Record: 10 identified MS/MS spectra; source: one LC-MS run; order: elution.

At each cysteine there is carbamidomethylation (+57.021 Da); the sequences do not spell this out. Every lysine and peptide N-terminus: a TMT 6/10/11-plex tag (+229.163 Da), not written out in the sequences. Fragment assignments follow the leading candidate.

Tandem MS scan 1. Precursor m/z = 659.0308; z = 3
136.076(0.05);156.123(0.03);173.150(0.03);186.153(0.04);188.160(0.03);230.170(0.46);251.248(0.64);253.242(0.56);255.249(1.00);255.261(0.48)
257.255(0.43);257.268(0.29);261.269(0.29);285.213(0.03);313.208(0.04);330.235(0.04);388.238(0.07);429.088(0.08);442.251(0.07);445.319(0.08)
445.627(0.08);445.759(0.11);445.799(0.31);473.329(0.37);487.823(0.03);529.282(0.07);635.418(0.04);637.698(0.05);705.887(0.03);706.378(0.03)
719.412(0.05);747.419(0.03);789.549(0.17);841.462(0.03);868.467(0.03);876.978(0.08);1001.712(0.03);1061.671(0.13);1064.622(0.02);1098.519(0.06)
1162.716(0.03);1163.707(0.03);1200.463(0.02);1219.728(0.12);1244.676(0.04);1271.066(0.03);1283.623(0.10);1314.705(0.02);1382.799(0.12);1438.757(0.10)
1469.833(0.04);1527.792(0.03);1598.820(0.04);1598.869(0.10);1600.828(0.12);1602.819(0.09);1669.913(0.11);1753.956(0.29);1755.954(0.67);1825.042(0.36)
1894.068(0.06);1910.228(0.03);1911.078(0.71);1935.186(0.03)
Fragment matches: 473.33 (y2+), 487.82 (y5++), 1061.67 (y6+), 1162.72 (y7+), 1219.73 (y8+), 1382.80 (y9+), 1469.83 (y10+), 1598.87 (y11+), 442.25 (b2-CH4SO+), 529.28 (b3-CH4SO+), 1438.76 (b10-CH4SO+), 637.70 (prec-CH4SO+++), 136.08 (immonium Y), 230.17 (intact tag)
Best hit: M[Oxidation]ESYGTSSGKPK
Probability: 0.90

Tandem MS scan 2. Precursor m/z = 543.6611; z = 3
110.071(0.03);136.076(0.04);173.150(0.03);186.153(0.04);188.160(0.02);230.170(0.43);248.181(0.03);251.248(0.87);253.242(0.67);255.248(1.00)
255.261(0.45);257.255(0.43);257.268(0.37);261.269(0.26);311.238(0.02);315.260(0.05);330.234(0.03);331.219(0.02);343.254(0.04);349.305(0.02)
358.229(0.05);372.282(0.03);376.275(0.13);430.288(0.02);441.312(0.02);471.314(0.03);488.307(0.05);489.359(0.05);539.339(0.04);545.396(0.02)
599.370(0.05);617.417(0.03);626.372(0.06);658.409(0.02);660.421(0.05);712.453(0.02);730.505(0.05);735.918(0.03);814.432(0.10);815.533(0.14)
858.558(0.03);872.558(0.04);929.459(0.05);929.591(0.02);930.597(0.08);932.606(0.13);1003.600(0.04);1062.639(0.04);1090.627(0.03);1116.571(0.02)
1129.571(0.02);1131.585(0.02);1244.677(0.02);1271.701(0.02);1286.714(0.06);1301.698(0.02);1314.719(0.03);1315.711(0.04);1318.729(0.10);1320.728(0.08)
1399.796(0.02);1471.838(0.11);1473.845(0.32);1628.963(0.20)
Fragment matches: 376.28 (y1+), 539.34 (y2+), 626.37 (y3+), 814.43 (y5+), 929.46 (y6+), 1286.71 (y7+), 343.25 (b1+), 815.53 (b3+), 872.56 (b4+), 1003.60 (b5+), 1090.63 (b6+), 315.26 (a1+), 1062.64 (a6+), 1628.96 (prec+), 136.08 (immonium Y), 230.17 (intact tag)
Best hit: IKDGMSYK
Probability: 0.90

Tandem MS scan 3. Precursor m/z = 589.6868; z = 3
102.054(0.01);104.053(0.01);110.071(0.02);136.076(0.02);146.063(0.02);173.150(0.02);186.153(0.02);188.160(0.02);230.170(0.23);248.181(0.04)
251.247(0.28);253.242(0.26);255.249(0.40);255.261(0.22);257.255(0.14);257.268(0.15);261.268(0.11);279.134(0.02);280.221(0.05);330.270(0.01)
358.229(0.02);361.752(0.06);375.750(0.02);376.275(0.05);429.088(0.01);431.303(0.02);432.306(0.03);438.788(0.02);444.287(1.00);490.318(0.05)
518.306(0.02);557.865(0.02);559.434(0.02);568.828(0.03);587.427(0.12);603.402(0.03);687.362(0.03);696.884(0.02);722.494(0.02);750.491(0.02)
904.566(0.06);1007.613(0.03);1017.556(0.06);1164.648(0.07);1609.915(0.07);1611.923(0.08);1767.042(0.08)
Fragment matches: 376.28 (y1+), 490.32 (y2+), 603.40 (y3+), 1017.56 (y7+), 587.43 (b1+), 750.49 (b2+), 375.75 (b2++), 904.57 (b4+), 518.31 (b5++), 1164.65 (b6+), 559.43 (a1+), 722.49 (a2+), 1767.04 (prec+), 102.05 (immonium E), 104.05 (immonium M), 136.08 (immonium Y), 230.17 (intact tag)
Best hit: KYPGMELNK
Probability: 0.90

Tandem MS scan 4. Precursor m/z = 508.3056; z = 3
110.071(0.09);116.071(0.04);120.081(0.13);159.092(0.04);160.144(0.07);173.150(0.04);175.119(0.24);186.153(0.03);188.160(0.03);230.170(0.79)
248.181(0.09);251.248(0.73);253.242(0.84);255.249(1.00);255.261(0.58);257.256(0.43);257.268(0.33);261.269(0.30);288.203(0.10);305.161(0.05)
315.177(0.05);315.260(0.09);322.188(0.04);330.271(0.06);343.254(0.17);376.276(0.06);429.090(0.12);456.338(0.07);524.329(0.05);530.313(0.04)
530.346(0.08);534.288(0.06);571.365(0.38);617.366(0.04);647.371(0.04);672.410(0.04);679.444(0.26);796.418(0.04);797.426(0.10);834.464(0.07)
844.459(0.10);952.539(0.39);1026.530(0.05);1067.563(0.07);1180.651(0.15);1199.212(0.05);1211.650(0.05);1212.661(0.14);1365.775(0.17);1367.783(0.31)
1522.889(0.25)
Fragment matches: 175.12 (y1+), 322.19 (y2+), 679.44 (y3+), 952.54 (y6+), 1067.56 (y7+), 534.29 (y7++), 1180.65 (y8+), 343.25 (b1+), 456.34 (b2+), 571.37 (b3+), 672.41 (b4+), 844.46 (b6+), 305.16 (y2-NH3+), 834.46 (y5-NH3+), 315.26 (a1+), 1522.89 (prec+), 530.31 (int. GDK), 120.08 (immonium F), 230.17 (intact tag)
Best hit: LLDTGDKFR
Probability: 0.99

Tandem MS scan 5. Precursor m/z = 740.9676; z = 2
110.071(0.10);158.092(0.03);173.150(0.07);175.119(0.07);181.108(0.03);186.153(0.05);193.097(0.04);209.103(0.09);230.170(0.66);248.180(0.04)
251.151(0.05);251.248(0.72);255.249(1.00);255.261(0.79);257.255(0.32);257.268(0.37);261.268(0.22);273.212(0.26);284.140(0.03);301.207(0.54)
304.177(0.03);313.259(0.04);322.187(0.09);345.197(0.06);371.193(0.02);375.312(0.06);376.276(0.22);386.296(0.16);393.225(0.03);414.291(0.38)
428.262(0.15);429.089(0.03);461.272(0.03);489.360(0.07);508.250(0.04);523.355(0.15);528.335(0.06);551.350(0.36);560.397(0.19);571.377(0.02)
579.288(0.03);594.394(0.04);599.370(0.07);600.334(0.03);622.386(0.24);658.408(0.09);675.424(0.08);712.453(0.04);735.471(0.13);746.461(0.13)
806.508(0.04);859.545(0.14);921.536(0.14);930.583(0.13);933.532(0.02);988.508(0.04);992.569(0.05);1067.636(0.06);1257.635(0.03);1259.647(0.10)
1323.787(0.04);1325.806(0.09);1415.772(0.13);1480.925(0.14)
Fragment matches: 376.28 (y1+), 489.36 (y2+), 560.40 (y3+), 675.42 (y4+), 746.46 (y5+), 859.55 (y6+), 930.58 (y7+), 1067.64 (y8+), 301.21 (b1+), 414.29 (b2+), 551.35 (b3+), 622.39 (b4+), 735.47 (b5+), 806.51 (b6+), 921.54 (b7+), 461.27 (b7++), 992.57 (b8+), 273.21 (a1+), 386.30 (a2+), 523.36 (a3+), 594.39 (a4+), 1480.93 (prec+), 322.19 (int. LHA), 371.19 (int. ALAD), 393.23 (int. HALA), 110.07 (immonium H), 230.17 (intact tag)
Best hit: ALHALADALK
Probability: 0.99

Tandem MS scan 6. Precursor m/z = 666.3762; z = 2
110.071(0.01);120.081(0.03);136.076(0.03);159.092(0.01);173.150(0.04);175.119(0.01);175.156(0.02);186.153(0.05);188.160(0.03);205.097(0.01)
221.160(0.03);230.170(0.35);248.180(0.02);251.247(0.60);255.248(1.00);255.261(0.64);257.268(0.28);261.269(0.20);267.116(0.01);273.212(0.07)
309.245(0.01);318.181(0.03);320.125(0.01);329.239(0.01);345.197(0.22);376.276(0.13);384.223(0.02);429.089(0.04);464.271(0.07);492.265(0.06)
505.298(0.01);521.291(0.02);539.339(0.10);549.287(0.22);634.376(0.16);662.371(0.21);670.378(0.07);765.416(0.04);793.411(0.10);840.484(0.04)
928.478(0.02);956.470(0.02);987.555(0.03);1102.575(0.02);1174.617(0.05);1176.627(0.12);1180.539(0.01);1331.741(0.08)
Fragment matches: 376.28 (y1+), 539.34 (y2+), 670.38 (y3+), 840.48 (y5+), 987.56 (y6+), 345.20 (b1+), 492.27 (b2+), 549.29 (b3+), 662.37 (b4+), 793.41 (b5+), 956.47 (b6+), 464.27 (a2+), 521.29 (a3+), 634.38 (a4+), 765.42 (a5+), 928.48 (a6+), 1331.74 (prec+), 318.18 (int. FGL), 120.08 (immonium F), 136.08 (immonium Y), 230.17 (intact tag)
Best hit: DFGLMYK
Probability: 0.99

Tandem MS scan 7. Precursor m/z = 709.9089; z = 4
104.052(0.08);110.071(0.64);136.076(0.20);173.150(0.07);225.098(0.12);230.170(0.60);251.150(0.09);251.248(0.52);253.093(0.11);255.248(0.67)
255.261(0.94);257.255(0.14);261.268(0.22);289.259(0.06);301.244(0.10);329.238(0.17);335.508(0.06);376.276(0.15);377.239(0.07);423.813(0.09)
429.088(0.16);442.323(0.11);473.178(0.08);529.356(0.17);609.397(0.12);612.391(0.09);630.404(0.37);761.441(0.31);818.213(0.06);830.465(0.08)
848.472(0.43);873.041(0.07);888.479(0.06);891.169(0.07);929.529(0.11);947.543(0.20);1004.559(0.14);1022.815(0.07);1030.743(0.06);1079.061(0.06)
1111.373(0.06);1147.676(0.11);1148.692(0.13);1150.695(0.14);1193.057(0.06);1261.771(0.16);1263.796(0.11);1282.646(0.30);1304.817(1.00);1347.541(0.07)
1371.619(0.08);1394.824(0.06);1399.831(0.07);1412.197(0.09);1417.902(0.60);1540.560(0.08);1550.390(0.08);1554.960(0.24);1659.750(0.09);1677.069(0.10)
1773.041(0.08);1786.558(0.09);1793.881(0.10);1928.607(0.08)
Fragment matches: 376.28 (y1+), 423.81 (y3++), 609.40 (y6++), 1304.82 (y7+), 1417.90 (y8+), 1554.96 (y9+), 329.24 (b1+), 442.32 (b2+), 529.36 (b3+), 630.40 (b4+), 761.44 (b5+), 848.47 (b6+), 947.54 (b7+), 1004.56 (b8+), 1282.65 (b10+), 612.39 (b4-H2O+), 830.47 (b6-H2O+), 929.53 (b7-H2O+), 301.24 (a1+), 225.10 (int. DH-CO), 251.15 (int. HL), 253.09 (int. DH), 473.18 (int. GYDH), 104.05 (immonium M), 110.07 (immonium H), 136.08 (immonium Y), 230.17 (intact tag)
Best hit: VLSTMSVGYDHLSLEELKK
Probability: 0.99

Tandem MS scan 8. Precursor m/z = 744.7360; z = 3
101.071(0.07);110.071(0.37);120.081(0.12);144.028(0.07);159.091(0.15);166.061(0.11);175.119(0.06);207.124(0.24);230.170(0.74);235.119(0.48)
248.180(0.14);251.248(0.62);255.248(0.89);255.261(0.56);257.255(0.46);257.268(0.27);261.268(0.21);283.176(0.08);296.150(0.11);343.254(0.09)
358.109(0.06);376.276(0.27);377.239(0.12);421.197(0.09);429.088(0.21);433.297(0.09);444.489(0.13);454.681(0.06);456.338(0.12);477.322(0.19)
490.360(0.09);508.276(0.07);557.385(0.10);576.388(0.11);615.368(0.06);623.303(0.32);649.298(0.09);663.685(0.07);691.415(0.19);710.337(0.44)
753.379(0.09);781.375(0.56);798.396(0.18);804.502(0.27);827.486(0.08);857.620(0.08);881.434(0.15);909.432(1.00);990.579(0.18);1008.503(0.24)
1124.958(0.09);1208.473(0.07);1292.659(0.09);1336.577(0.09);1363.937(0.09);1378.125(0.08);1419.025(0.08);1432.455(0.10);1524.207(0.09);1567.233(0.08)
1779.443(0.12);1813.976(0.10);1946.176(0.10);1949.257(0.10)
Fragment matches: 376.28 (y1+), 477.32 (y2+), 576.39 (y3+), 691.42 (y4+), 804.50 (y5+), 990.58 (y6+), 377.24 (b1+), 508.28 (b2+), 623.30 (b3+), 710.34 (b4+), 781.38 (b5+), 909.43 (b6+), 1008.50 (b7+), 753.38 (a5+), 881.43 (a6+), 421.20 (int. PHW), 101.07 (immonium Q), 110.07 (immonium H), 120.08 (immonium F), 159.09 (immonium W), 230.17 (intact tag)
Best hit: FMDSAQVPHWLDVTK
Probability: 0.99

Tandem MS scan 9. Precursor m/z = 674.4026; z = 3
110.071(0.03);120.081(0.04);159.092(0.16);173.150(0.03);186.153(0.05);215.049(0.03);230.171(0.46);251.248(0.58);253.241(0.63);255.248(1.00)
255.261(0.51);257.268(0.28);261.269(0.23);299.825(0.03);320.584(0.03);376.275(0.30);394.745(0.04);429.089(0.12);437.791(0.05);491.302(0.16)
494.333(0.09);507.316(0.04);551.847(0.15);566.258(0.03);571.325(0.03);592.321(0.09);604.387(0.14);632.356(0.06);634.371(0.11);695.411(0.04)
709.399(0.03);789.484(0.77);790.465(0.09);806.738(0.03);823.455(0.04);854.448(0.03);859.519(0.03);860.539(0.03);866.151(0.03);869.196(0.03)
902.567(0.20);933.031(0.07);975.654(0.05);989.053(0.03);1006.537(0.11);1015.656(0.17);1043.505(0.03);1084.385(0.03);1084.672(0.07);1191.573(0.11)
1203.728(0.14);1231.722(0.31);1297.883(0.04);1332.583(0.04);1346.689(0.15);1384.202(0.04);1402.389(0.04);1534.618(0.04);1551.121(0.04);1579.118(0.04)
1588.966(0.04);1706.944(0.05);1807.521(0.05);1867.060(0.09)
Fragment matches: 376.28 (y1+), 491.30 (y2+), 604.39 (y3+), 790.47 (y4+), 1006.54 (y6+), 789.48 (b3+), 902.57 (b4+), 1015.66 (b5+), 551.85 (b6++), 1231.72 (b7+), 709.40 (b8++), 823.46 (b10++), 1084.67 (b6-H2O+), 1203.73 (a7+), 159.09 (immonium W), 230.17 (intact tag)
Best hit: SKDLLSEWLDK
Probability: 0.99

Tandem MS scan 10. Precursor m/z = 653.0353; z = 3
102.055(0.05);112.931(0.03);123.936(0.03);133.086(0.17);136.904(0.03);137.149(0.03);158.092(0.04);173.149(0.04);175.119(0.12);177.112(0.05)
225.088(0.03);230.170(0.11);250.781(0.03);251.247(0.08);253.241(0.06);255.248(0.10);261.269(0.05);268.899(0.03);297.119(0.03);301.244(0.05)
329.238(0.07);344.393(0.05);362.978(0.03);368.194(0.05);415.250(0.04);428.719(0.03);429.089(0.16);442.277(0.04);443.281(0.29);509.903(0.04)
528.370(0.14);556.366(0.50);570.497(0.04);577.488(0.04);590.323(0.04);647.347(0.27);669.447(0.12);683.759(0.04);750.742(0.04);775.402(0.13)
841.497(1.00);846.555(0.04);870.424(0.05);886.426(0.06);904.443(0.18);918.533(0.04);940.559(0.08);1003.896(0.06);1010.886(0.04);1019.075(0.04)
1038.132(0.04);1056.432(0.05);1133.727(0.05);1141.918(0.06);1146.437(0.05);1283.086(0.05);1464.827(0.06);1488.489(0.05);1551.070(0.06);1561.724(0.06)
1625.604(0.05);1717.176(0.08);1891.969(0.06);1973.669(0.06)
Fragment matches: 175.12 (y1+), 590.32 (y5+), 647.35 (y6+), 775.40 (y7+), 904.44 (y8+), 329.24 (b1+), 443.28 (b2+), 556.37 (b3+), 669.45 (b4+), 841.50 (b6+), 940.56 (b7+), 158.09 (y1-NH3+), 886.43 (y8-H2O+), 301.24 (a1+), 528.37 (a3+), 102.06 (immonium E), 230.17 (intact tag)
Best hit: VNIIGDVIEQGSTNLR
Probability: 0.99

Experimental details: This sample is of Cyprinodon variegatus origin. Conditions of this sample: run type: fraction series; material: liver; sex: male; TMT mix: 5 ethinyl estradiol 100 ng/L pools and 5 solvent control (DMSO) pools; time: 7 days exposure. The digest was prepared with trypsin. Mass spectrometer used: LTQ Orbitrap Elite.